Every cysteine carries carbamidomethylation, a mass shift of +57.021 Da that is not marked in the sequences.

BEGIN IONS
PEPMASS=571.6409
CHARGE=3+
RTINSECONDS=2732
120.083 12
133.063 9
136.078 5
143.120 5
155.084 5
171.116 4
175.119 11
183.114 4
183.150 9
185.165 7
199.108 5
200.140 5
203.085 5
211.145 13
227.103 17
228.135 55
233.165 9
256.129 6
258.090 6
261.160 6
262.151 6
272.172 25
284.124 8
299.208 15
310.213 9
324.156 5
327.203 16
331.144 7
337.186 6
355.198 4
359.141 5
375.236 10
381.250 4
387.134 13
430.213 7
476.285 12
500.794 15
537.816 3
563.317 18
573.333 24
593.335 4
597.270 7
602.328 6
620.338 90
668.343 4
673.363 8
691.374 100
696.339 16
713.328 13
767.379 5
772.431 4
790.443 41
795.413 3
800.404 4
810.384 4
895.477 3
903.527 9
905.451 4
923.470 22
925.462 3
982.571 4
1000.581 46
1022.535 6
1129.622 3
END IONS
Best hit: GLVCGPEPLVAGSTLSR (firm)
Theoretical neutral mass: 1711.8927 Da | Bond coverage: 13 of 16 | Source protein: Keratin, type II cuticular Hb4 (KRT84, Q9NSB2) | Protein positions: 493-509 | Species: Homo sapiens | Measured neutral mass: 1711.901 Da | Order not fixed by the main ion series: G1-L2, V3-C4, G5-P6
Fragment annotation:
175.119  y(1)
262.151  y(2)
375.236  y(3)
476.285  y(4)
563.317  y(5)
620.338  y(6)
691.374  y(7)
790.443  y(8)
903.527  y(9)
1000.581  y(10)
500.794  y(10)²⁺
1129.622  y(11)
171.116  b(2)
430.213  b(4)
713.328  b(7)
810.384  b(8)
923.470  b(9)
1022.535  b(10)
602.328  y(6)-H2O
673.363  y(7)-H2O
337.186  y(7)-H2O²⁺
772.431  y(8)-H2O
982.571  y(10)-H2O
905.451  b(9)-H2O
143.120  a(2)
895.477  a(9)
183.150  int PL-CO
199.108  int PE-CO
211.145  int PL
227.103  int PE
228.135  int VAG
284.124  int GPE
310.213  int PLV
324.156  int PEP
381.250  int PLVA

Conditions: Material from Homo sapiens was analysed. How were the ions fragmented? By HCD.